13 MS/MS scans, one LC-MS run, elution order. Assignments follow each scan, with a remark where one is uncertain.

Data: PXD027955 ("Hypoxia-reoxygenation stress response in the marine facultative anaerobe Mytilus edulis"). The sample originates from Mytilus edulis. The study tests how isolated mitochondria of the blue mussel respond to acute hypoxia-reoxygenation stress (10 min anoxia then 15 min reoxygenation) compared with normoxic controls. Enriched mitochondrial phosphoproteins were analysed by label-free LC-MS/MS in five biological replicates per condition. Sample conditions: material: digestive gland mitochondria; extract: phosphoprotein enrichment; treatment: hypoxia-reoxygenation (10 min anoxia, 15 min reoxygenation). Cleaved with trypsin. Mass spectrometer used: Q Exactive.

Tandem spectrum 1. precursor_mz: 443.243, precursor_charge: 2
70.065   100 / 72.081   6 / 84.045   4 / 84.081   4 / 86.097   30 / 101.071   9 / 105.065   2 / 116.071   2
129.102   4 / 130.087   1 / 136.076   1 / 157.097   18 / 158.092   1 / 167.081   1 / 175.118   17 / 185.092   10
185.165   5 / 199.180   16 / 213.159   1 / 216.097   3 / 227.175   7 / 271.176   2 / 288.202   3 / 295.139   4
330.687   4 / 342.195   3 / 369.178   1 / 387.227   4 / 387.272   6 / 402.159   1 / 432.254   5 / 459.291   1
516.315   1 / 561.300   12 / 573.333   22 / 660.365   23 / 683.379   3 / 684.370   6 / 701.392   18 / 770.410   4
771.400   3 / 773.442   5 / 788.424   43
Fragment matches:
ion	m/z
y1+ +R	175.118
y2+ +I	288.202
y3+ +V	387.272
y4+ +E	516.315
y5+ +G	573.333
y6+ +Q	701.392
y7+ +S	788.424
b2+ +PS	185.092
y1-NH3+	158.092
y2-NH3+	271.176
y6-H2O+	683.379
y6-NH3+	684.370
y6-H2O++	342.195
y7-H2O+	770.410
y7-NH3+	771.400
b2-H2O+	167.081
b3-H2O+	295.139
a2+	157.097
internal VI-CO	185.165
internal VI	213.159
internal SQ	216.097
internal SQGE	402.159
imm P	70.065
imm V	72.081
imm E-H2O	84.045
imm L/I	86.097
imm Q	101.071
Candidates, best first: {"PSQGEVIR": "highly likely"}
Mods: none
Molecular formula: C37H64N12O13
Bonds covered: 7 of 7
Neutral mass: 884.471 Da

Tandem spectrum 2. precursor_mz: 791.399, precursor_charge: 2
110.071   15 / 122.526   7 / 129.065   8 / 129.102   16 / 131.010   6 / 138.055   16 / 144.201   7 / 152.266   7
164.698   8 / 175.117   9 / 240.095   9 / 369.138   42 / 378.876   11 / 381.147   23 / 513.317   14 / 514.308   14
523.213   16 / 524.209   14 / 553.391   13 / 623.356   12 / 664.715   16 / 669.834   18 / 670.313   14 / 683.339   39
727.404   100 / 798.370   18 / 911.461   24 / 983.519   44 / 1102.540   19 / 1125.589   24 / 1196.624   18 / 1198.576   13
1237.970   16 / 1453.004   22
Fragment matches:
ion	m/z
y5+	670.313
y6+ +Q	798.370
y7+ +I	911.461
y9+ +TL	1125.589
y10+ +A	1196.624
y1-H2O+	129.102
b2-H2O+	240.095
b3-NH3+	369.138
internal QHEE	524.209
imm H	110.071
Candidates, best first: {"QEQATLIQHEEQK": "highly likely"}
Mods: none
Molecular formula: C66H108N20O25
Bonds covered: 5 of 12
Neutral mass: 1580.783 Da

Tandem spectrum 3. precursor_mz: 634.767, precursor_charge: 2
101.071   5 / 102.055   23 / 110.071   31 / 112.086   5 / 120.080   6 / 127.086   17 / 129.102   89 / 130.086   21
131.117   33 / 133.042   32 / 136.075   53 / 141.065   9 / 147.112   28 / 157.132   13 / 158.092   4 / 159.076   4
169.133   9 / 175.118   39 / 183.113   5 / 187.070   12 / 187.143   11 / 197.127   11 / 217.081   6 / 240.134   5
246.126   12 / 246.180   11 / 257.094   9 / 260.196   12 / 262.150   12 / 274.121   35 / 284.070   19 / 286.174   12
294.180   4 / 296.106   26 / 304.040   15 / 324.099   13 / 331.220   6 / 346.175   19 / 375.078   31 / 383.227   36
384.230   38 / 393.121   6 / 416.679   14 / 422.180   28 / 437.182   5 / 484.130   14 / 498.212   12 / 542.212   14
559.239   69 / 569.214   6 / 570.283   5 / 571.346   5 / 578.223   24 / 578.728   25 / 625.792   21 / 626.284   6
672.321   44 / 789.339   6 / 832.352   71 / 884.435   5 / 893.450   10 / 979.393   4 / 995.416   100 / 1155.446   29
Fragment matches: none
Candidates, best first: no confident match
Neutral mass: 1267.519 Da

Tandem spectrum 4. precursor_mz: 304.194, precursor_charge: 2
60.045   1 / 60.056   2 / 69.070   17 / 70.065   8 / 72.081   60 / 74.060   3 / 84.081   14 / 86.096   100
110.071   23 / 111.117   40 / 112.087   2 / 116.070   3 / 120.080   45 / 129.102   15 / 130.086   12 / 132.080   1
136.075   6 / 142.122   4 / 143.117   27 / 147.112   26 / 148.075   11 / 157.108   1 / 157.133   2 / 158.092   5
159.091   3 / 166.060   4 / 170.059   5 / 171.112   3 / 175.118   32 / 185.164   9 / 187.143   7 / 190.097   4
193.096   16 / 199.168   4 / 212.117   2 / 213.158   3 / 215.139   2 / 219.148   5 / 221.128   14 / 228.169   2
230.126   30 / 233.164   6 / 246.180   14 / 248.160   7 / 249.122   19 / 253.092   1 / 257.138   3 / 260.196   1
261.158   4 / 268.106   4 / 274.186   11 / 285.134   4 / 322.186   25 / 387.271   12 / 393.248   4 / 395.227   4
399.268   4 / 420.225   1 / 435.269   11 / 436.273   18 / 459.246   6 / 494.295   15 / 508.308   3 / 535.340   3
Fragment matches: none
Candidates, best first: no peptide assigned
Neutral mass: 606.373 Da

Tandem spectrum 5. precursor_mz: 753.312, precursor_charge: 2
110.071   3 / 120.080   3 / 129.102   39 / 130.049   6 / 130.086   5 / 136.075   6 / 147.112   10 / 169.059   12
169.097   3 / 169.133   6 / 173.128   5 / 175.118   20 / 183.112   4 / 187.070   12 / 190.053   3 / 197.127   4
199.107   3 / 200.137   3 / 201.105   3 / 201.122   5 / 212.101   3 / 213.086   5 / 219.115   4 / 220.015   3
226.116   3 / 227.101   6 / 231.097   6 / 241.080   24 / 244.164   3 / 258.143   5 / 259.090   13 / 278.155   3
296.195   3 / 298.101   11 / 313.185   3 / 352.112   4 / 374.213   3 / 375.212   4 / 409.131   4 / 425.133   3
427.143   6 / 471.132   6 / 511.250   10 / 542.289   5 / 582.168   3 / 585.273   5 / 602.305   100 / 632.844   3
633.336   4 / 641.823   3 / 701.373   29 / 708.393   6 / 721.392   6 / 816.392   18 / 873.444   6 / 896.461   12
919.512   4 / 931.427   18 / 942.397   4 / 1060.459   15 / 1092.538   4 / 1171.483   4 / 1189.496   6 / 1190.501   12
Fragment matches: none
Candidates, best first: unidentified
Neutral mass: 1504.609 Da

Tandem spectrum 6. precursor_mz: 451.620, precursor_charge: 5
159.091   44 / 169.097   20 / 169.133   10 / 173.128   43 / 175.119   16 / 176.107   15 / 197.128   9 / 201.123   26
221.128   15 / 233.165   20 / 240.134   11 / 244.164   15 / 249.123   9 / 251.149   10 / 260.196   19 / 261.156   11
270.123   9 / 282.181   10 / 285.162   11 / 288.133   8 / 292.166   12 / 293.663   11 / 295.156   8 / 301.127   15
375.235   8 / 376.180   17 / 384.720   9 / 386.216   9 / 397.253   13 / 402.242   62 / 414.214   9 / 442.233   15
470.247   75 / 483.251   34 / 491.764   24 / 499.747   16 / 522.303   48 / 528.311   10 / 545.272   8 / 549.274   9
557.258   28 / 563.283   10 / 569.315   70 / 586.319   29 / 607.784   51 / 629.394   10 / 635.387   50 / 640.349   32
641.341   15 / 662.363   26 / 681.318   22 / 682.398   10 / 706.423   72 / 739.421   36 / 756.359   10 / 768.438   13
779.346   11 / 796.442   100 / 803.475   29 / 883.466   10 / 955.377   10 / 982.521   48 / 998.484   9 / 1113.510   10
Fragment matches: none
Candidates, best first: no confident match
Neutral mass: 2253.064 Da

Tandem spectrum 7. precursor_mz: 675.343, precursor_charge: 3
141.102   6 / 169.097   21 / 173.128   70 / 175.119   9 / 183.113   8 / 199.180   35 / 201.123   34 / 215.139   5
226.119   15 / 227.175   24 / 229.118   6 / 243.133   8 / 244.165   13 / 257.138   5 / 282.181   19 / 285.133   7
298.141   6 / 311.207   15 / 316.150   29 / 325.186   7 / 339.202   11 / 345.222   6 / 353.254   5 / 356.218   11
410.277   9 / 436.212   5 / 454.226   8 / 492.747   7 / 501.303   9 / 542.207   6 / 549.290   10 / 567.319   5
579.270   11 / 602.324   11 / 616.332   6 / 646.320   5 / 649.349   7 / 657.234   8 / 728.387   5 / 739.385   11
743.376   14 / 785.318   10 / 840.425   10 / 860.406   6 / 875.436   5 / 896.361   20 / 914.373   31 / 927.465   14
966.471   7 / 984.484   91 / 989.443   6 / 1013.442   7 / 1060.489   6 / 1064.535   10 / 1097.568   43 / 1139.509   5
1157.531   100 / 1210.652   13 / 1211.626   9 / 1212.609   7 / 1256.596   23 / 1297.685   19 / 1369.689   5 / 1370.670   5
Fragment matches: none
Candidates, best first: unidentified
Neutral mass: 2023.007 Da

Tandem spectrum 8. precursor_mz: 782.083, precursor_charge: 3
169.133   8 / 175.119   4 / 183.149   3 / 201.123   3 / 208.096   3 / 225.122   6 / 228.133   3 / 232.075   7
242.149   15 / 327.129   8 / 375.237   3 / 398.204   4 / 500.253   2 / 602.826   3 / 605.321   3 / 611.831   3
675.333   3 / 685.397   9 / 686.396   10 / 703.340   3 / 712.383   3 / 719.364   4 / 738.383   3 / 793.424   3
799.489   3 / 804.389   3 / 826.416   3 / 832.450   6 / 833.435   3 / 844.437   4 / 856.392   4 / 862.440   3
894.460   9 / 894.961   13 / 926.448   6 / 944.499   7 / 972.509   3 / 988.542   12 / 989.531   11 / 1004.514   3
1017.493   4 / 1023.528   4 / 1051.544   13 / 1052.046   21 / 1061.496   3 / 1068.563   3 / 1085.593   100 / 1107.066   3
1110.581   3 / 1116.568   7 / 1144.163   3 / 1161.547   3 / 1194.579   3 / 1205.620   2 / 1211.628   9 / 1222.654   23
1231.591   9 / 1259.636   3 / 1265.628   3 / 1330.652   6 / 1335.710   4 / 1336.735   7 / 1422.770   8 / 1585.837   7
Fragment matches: none
Candidates, best first: unknown
Neutral mass: 2343.227 Da

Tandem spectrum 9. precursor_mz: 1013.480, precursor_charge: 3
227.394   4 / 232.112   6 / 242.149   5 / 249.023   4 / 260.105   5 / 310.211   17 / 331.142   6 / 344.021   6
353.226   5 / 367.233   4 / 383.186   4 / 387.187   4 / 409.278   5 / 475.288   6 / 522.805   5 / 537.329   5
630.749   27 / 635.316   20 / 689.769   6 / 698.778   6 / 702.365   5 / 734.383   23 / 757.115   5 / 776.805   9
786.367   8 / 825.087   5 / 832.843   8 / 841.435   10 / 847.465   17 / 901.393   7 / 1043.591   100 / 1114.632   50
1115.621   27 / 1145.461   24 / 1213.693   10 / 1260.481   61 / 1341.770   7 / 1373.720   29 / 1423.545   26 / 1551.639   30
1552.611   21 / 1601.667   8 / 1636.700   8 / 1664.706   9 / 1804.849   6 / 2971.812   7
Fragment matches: none
Candidates, best first: unassigned
Neutral mass: 3037.418 Da

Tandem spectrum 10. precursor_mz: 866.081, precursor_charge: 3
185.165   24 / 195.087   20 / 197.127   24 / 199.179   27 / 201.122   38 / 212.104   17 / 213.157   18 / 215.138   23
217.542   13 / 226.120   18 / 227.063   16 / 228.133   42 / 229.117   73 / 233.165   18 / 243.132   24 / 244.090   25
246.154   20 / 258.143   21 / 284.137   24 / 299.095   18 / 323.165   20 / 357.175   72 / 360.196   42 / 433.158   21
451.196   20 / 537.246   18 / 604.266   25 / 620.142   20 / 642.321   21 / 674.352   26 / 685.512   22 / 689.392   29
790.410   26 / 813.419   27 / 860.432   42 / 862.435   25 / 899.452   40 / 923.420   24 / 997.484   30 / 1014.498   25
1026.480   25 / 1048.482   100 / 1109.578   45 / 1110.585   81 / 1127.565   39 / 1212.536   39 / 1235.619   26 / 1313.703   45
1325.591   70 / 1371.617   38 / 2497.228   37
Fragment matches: none
Candidates, best first: unknown
Neutral mass: 2595.221 Da

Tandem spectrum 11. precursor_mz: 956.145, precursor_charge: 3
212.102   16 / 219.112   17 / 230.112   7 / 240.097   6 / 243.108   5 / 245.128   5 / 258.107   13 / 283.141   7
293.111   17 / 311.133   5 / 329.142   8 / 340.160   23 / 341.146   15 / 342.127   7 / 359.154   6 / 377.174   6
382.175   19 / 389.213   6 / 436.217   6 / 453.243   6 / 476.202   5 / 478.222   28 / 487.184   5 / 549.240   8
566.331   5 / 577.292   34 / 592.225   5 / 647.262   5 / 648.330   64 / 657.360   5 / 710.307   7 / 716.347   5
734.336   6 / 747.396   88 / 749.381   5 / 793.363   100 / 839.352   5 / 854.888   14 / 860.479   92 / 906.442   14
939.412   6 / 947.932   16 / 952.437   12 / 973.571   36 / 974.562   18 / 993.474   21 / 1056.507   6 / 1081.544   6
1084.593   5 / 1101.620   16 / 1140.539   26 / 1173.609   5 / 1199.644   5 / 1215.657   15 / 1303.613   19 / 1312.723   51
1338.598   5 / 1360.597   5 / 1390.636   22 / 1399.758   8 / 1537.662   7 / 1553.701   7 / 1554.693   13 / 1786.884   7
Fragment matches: none
Candidates, best first: not identified
Neutral mass: 2865.413 Da

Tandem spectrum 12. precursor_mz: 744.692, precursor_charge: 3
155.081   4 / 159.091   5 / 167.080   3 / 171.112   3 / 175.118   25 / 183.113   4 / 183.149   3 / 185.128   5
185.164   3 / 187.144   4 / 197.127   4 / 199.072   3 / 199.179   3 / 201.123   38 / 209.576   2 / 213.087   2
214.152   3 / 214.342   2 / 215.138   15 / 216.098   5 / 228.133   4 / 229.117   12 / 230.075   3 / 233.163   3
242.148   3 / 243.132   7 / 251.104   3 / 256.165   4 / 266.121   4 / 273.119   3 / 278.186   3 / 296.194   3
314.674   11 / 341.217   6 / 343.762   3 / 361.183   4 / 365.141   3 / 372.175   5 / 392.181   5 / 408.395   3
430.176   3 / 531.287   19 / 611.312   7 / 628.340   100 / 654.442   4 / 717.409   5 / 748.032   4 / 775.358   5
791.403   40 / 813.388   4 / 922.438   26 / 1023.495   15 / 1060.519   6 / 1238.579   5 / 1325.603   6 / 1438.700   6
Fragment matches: none
Candidates, best first: not identified
Neutral mass: 2231.054 Da

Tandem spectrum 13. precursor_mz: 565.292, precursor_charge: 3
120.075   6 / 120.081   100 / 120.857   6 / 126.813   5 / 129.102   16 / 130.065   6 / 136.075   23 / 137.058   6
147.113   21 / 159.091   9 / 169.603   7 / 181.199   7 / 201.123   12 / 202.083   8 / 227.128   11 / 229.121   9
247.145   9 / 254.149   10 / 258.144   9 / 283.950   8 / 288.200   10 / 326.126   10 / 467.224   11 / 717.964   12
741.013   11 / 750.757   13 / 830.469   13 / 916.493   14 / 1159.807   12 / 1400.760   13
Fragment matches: none
Candidates, best first: no reliable match
Neutral mass: 1692.854 Da